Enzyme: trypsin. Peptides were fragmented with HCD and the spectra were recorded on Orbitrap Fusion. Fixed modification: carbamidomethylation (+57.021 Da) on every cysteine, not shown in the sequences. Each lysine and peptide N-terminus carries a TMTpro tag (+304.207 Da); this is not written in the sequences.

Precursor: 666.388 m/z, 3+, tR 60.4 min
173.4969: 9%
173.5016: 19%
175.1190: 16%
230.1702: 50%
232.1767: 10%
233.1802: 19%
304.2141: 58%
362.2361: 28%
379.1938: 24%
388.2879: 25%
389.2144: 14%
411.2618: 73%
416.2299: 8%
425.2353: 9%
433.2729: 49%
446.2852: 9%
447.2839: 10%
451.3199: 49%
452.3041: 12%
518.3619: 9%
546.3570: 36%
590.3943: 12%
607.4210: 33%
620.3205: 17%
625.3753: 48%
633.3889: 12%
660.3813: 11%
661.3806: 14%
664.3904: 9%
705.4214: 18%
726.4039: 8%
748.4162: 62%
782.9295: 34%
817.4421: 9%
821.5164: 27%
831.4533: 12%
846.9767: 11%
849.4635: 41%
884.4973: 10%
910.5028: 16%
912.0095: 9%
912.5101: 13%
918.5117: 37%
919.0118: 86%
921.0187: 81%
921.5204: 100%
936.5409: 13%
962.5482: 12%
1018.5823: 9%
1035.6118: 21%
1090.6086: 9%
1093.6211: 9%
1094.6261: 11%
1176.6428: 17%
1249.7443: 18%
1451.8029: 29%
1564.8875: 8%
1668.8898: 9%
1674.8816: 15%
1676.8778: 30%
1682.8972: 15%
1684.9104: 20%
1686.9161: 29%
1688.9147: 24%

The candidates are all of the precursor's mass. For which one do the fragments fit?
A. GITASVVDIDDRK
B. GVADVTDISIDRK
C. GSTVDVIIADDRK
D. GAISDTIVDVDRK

Choice D, GAISDTIVDVDRK. Series b and y, matched ions: 4 for A, 4 for B, 4 for C and 20 for D.

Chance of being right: 99%
Assigned peaks:
mz,ion
304.2141,y2++
362.2361,b1
411.2618,y4++
433.2729,b2
451.3199,y1
518.3619,a3
546.3570,b3
590.3943,y2-NH3
607.4210,y2
625.3753,y8++
633.3889,b4
660.3813,parent-H2O+++
705.4214,y3-NH3
726.4039,y10++
748.4162,b5
821.5164,y4
831.4533,b6-H2O
849.4635,b6
936.5409,y5
962.5482,b7
1018.5823,y6-NH3
1035.6118,y6
1176.6428,b9
1249.7443,y8
1451.8029,y10
1564.8875,y11